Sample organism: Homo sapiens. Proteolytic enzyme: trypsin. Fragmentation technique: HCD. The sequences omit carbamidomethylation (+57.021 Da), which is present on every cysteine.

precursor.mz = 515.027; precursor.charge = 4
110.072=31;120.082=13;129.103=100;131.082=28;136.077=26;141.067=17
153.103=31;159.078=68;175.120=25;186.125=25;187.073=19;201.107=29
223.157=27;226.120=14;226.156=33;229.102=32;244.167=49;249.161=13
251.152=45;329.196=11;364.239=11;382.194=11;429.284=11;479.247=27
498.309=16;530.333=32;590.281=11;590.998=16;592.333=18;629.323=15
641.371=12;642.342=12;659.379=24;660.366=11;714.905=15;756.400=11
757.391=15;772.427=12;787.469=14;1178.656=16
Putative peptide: TGQ(deam)PMIHIYLDKETGKPK
Confidence in the match: good
Mods: deamidation on Q3
Elemental formula: C92H149N23O28S
Calculated mass: 2056.0663 Da
Explained intensity: 59%
Bonds covered: 8 of 17
Protein match: RNA-binding protein EWS (EWSR1, Q01844)
Position in protein: 393-410
Precursor neutral mass: 2056.079 Da
Identified fragments:
110.072=31 imm(H);120.082=13 none;129.103=100 y1-H2O;131.082=28 a2;136.077=26 imm(Y);141.067=17 b2-H2O
153.103=31 none;159.078=68 b2;175.120=25 none;186.125=25 none;187.073=19 none;201.107=29 none
223.157=27 none;226.120=14 none;226.156=33 y2-H2O;229.102=32 none;244.167=49 y2;249.161=13 none
251.152=45 none;329.196=11 none;364.239=11 internal IHI;382.194=11 internal MIH;429.284=11 y4;479.247=27 internal PMIH
498.309=16 none;530.333=32 y5;590.281=11 none;590.998=16 none;592.333=18 internal PMIHI;629.323=15 none
641.371=12 y6-H2O;642.342=12 y6-NH3;659.379=24 y6;660.366=11 none;714.905=15 y12^2+;756.400=11 none
757.391=15 none;772.427=12 none;787.469=14 y7;1178.656=16 y10